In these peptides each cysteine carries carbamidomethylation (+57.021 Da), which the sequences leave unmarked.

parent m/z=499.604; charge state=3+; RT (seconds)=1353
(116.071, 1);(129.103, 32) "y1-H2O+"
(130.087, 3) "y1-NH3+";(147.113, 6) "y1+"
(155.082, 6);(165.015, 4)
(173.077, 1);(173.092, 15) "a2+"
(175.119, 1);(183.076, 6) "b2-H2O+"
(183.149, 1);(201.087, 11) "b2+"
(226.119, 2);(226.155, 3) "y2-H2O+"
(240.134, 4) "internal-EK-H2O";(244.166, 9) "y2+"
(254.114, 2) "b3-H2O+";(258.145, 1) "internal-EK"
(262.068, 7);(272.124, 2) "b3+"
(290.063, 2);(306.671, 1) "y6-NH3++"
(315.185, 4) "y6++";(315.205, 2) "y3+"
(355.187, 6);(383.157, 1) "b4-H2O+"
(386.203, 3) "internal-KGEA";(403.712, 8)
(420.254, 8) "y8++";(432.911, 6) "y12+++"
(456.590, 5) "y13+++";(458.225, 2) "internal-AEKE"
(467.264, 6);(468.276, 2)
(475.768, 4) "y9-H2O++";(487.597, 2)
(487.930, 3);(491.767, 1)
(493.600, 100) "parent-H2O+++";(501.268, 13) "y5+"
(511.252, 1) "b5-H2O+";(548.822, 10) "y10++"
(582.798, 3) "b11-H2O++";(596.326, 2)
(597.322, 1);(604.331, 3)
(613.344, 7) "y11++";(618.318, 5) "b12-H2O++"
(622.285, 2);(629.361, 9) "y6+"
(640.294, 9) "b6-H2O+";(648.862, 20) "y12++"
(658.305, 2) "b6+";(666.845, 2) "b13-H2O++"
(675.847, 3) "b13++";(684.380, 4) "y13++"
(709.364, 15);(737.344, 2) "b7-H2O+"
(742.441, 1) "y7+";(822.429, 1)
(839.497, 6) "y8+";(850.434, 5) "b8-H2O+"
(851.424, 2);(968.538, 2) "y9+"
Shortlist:
- EAAEKEPLKGEAPK (99%)
Matched intensity: 80%
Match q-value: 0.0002
From protein: Fgt-1 (WBGene00110565, A0A2A6B7N2)
Taxon: Pristionchus pacificus
Measured neutral mass: 1495.790 Da
Residues whose order the peaks leave open: G10-E11

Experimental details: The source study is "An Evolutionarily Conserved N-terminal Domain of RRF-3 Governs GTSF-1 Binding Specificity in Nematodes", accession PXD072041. The study covers Caenorhabditis briggsae and Pristionchus pacificus. Experimental condition: material: whole animals (gravid adults); genotype: wild type; treatment: IgG control (rabbit IgG); time: adult; extract: immunoprecipitation. Protein digestion was performed with trypsin. Instrument and fragmentation method: Q Exactive Plus, HCD.